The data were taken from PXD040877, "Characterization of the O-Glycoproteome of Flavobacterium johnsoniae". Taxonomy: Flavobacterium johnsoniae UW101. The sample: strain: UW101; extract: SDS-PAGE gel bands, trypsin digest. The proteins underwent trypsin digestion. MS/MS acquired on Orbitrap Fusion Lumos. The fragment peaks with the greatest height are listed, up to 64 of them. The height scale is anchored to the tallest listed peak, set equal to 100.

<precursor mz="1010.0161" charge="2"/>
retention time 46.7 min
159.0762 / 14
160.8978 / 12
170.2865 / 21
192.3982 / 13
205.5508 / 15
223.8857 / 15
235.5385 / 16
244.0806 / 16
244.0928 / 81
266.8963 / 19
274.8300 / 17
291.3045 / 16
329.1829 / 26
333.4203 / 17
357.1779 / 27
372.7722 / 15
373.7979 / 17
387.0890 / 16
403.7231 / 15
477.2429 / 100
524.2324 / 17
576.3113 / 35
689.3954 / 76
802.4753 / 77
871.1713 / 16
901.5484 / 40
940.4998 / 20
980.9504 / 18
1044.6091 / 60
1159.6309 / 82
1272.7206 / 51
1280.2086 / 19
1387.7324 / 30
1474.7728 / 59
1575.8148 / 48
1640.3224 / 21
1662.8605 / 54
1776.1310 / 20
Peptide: DAGLSTSDIDE(+14.02)VILVGGSTR
Est. probability: 90%
Runners-up: none
Monoisotopic mass: 2018.0168 Da | Precursor error: +0.4 ppm | Intensity explained: 70% | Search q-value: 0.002 | Precursor neutral mass: 2018.018 Da | Order not shown by the fragments: D1-G3, G16-R20
Ion assignments: 159.0762: a2 | 244.0928: b3 | 329.1829: a4 | 357.1779: b4 | 477.2429: y5 | 576.3113: y6 | 689.3954: y7 | 802.4753: y8 | 901.5484: y9 | 1044.6091: y10 | 1159.6309: y11 | 1272.7206: y12 | 1387.7324: y13 | 1474.7728: y14 | 1575.8148: y15 | 1662.8605: y16